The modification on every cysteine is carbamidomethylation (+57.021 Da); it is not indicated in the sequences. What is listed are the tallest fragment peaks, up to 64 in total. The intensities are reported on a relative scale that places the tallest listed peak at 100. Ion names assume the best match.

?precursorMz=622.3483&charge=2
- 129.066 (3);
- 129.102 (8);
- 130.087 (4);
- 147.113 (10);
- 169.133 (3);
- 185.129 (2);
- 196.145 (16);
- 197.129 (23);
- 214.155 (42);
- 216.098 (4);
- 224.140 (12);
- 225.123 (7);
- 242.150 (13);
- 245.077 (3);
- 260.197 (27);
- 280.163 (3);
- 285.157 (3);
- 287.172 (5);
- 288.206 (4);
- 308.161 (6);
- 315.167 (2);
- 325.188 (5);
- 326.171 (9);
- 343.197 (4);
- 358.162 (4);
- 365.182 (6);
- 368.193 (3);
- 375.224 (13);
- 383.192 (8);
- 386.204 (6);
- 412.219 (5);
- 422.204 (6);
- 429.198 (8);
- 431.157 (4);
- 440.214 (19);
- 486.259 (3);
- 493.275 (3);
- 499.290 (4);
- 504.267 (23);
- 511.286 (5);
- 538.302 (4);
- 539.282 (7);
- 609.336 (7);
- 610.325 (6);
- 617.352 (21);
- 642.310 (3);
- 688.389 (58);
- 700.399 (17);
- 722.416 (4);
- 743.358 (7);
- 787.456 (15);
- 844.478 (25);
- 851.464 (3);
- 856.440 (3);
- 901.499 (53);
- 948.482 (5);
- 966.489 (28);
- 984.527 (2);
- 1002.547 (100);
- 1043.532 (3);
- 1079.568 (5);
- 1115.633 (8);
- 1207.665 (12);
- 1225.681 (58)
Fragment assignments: y1 147.11, y2 260.20, y3 375.22, y4 504.27, y5 617.35, y6 688.39, y7 787.46, y8 844.48, y9 901.50, y10 1002.55, y11 1115.63, b2 242.15, b3 343.20, y1-H2O 129.10, y1-NH3 130.09, y4-H2O 486.26, b2-H2O 224.14, b2-NH3 225.12, b3-H2O 325.19, b3-NH3 326.17, b4-NH3 383.19, b5-NH3 440.21, b6-H2O 538.30, b6-NH3 539.28, b7-H2O 609.34, b7-NH3 610.33, b8-H2O 722.42, b9-H2O 851.46, b10-H2O 966.49, b11-H2O 1079.57, a2 214.16, int. AI 185.13, int. TGG 216.10, int. ED 245.08, int. GGVA 285.16, int. TGGV 315.17, int. IED 358.16, int. AIED 429.20
Assignment: QLTGGVAIEDLK (prob. 99%)
Chemical formula: C54H94N14O19
Share of listed intensity explained: 73%
Backbone bonds with an ion: 11 of 11
Measured neutral mass: 1242.682 Da
Order not shown by the fragments: none

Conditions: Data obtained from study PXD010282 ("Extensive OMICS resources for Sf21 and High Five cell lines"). The study covers Spodoptera frugiperda and Trichoplusia ni. The sample: strain: High Five; material: cells; extract: tryptic peptides, high pH reversed-phase prefractionated; method: MaxQuant Andromeda peak list, HCD FTMS. Proteolysis: trypsin. Fragment peaks have been charge-reduced to 1+ wherever their charge could be determined.